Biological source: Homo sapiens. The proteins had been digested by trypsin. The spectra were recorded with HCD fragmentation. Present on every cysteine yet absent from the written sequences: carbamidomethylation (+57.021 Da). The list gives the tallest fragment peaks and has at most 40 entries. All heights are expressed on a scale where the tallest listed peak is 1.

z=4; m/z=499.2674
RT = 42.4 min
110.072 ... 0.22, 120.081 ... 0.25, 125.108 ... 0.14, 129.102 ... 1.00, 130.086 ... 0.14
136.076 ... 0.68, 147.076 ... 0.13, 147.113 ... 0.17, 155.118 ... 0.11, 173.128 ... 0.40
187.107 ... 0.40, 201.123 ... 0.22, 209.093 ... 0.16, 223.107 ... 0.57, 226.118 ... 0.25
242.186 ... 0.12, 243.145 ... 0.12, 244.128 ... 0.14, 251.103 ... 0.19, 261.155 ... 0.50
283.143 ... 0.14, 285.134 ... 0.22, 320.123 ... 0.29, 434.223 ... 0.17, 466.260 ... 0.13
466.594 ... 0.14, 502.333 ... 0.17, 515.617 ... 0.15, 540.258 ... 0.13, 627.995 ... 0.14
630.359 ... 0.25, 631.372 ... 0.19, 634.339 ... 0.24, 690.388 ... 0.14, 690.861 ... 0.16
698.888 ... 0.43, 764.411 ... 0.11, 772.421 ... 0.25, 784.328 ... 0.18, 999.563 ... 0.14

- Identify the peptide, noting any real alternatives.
  LSSYFHFREPVELKNK
Confidence: firm
Also possible: nothing close

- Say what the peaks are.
  * 110.07 = imm. H
* 120.08 = imm. F
* 129.10 = y1-H2O
* 130.09 = y1-NH3
* 136.08 = imm. Y
* 147.11 = y1
* 173.13 = a2
* 201.12 = b2
* 223.11 = int SY-CO
* 242.19 = int LK
* 243.15 = y2-H2O
* 244.13 = y2-NH3
* 251.10 = int SY
* 261.16 = y2
* 285.13 = int FH
* 466.26 = y11^3
* 466.59 = y11^3 M+1
* 502.33 = y4
* 630.36 = y10^2
* 631.37 = y5
* 698.89 = y11^2
* 772.42 = y12^2

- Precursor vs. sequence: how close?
  Computed m/z 499.2678, giving -0.8 ppm error.

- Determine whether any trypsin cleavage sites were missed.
  Missed cleavage count: 2; located after R8 and K14.

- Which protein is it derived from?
  Radial spoke head protein 9 homolog (RSPH9, Q9H1X1), residues 184 to 199.